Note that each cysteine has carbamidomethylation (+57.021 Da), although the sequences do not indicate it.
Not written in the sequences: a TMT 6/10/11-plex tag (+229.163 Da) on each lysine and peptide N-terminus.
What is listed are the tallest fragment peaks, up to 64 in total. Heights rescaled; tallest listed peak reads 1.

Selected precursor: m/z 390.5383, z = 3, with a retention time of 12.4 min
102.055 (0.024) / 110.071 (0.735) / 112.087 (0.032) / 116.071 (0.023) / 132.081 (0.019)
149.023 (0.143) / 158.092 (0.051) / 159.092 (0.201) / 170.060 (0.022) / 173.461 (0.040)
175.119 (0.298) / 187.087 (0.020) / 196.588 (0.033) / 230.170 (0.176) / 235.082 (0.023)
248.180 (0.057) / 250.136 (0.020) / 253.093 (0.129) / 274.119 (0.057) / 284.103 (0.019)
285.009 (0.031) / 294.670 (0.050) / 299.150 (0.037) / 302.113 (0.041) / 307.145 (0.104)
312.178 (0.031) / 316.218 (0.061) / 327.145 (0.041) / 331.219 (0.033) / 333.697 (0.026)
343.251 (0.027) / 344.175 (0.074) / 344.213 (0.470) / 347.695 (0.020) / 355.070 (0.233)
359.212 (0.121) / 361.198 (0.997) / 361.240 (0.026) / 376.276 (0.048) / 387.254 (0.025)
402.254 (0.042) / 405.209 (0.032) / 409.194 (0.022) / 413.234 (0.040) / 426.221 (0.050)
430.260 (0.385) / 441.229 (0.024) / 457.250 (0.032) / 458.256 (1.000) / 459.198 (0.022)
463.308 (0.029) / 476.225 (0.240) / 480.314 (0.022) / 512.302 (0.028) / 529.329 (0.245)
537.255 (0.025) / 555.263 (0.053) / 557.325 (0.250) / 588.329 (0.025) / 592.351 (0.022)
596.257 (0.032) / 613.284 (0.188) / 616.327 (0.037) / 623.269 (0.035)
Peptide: NNVHDWR, 99%
Chemical formula: C48[13C]4H77N16[15N]O14 | Error: -0.8 ppm | Matched intensity: 78% | Bonds covered: 6 of 6 | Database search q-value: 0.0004 | Protein's organism: Homo sapiens | Order not fixed by the main ion series: none
Peak assignments:
  175.12 y1 +R
  361.20 y2 +W
  476.23 y3 +D
  613.28 y4 +H
  307.15 y4 2+
  344.21 b1 +N
  458.26 b2 +N
  557.33 b3 +V
  347.70 b4 2+ +H
  405.21 b5 2+ +D
  158.09 y1-NH3
  344.18 y2-NH3
  459.20 y3-NH3
  596.26 y4-NH3
  441.23 b2-NH3
  316.22 a1
  430.26 a2
  529.33 a3
  253.09 internal HD
  274.12 internal DW-CO
  302.11 internal DW
  110.07 immonium H
  112.09 immonium R-NH3
  159.09 immonium W
  230.17 cleaved tag

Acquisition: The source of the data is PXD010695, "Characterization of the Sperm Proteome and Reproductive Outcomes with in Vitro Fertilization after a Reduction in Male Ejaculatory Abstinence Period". This one is from Homo sapiens. The proteins were cleaved with trypsin. Instrument: Orbitrap Fusion (fragmentation by HCD).